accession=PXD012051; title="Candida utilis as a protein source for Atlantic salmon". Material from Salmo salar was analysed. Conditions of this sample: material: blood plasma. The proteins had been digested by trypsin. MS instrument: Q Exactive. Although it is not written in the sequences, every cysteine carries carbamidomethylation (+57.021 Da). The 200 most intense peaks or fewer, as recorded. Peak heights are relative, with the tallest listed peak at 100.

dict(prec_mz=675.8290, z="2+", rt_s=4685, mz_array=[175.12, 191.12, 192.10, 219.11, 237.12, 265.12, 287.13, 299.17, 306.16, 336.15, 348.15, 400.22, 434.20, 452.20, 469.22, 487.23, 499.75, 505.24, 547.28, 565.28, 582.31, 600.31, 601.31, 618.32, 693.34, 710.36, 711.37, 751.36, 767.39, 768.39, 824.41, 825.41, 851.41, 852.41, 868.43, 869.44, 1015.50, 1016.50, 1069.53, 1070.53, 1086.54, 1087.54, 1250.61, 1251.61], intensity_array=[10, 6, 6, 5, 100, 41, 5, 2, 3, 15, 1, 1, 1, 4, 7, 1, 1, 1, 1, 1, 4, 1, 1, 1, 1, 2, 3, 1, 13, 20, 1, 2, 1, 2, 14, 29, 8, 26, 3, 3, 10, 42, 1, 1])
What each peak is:
237.12 → a2
265.12 → b2
336.15 → b3
868.43 → y7
767.39 → y6
175.12 → y1
1086.54 → y9
1015.50 → y8
469.22 → y3
191.12 → int AF-CO
219.11 → int AF
287.13 → int TGQ
582.31 → y4
452.20 → y3-NH3
306.16 → y2
299.17 → int GQI
710.36 → y5
400.22 → int TGQI
851.41 → y7-NH3
565.28 → y4-NH3
693.34 → y5-NH3
Proposed peptide: TYAFTGQIYMR
Confidence in the match: almost certain, 99%
Chemical formula: C62H91N15O17S
Backbone bonds with an ion: 9 of 10
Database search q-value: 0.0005
Precursor neutral mass: 1349.643 Da